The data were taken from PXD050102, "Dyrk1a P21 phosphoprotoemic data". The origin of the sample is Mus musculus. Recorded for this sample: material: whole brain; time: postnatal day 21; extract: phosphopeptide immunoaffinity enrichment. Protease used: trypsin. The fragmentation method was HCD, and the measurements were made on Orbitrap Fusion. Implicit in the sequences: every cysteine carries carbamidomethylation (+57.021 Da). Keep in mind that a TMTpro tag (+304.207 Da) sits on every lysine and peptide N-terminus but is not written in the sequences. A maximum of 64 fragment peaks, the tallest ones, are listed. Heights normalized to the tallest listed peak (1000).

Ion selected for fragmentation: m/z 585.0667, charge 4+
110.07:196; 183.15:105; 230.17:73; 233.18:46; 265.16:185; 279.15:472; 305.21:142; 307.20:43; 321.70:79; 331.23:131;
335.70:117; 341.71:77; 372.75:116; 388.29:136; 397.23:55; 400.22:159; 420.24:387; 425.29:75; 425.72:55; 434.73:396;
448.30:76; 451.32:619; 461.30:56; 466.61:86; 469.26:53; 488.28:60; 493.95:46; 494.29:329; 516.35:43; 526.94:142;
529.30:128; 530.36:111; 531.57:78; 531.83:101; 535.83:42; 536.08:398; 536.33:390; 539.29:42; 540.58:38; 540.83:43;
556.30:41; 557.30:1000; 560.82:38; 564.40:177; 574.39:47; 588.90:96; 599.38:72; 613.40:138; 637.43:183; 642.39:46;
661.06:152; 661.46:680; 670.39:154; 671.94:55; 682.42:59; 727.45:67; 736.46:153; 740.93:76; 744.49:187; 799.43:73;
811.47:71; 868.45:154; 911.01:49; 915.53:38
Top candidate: DHIES(ph)PKT(ph)PIK
Match confidence: 0.99
PTMs: phosphorylation on S5 and phosphorylation on T8
Elemental formula: C80[13C]21H170N18[15N]6O33P2
Mass error: +0.6 ppm
Matched intensity: 59%
Bonds covered: 7 of 10
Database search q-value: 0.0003
Protein match: Calmodulin-regulated spectrin-associated protein 2 (Camsap2, Q8C1B1)
Peaks accounted for:
110.07:196 "imm(H)"; 183.15:105 "unassigned"; 230.17:73 "unassigned"; 233.18:46 "unassigned"; 265.16:185 "unassigned"; 279.15:472 "b2++"; 305.21:142 "whole tag"; 307.20:43 "unassigned"; 321.70:79 "unassigned"; 331.23:131 "y3++";
335.70:117 "b3++"; 341.71:77 "unassigned"; 372.75:116 "y4-H3PO4++"; 388.29:136 "unassigned"; 397.23:55 "unassigned"; 400.22:159 "b4++"; 420.24:387 "b1+"; 425.29:75 "unassigned"; 425.72:55 "unassigned"; 434.73:396 "b5-H3PO4++";
448.30:76 "unassigned"; 451.32:619 "y1+"; 461.30:56 "unassigned"; 466.61:86 "unassigned"; 469.26:53 "unassigned"; 488.28:60 "unassigned"; 493.95:46 "unassigned"; 494.29:329 "unassigned"; 516.35:43 "unassigned"; 526.94:142 "unassigned";
529.30:128 "a2+"; 530.36:111 "int. PK"; 531.57:78 "unassigned"; 531.83:101 "unassigned"; 535.83:42 "unassigned"; 536.08:398 "unassigned"; 536.33:390 "unassigned"; 539.29:42 "b2-H2O+"; 540.58:38 "unassigned"; 540.83:43 "unassigned";
556.30:41 "unassigned"; 557.30:1000 "b2+"; 560.82:38 "unassigned"; 564.40:177 "y2+"; 574.39:47 "unassigned"; 588.90:96 "y5-H3PO4++"; 599.38:72 "unassigned"; 613.40:138 "unassigned"; 637.43:183 "y6-H3PO4++"; 642.39:46 "a3+";
661.06:152 "unassigned"; 661.46:680 "y3+"; 670.39:154 "b3+"; 671.94:55 "unassigned"; 682.42:59 "unassigned"; 727.45:67 "unassigned"; 736.46:153 "unassigned"; 740.93:76 "unassigned"; 744.49:187 "y4-H3PO4+"; 799.43:73 "b4+";
811.47:71 "unassigned"; 868.45:154 "b5-H3PO4+"; 911.01:49 "unassigned"; 915.53:38 "unassigned"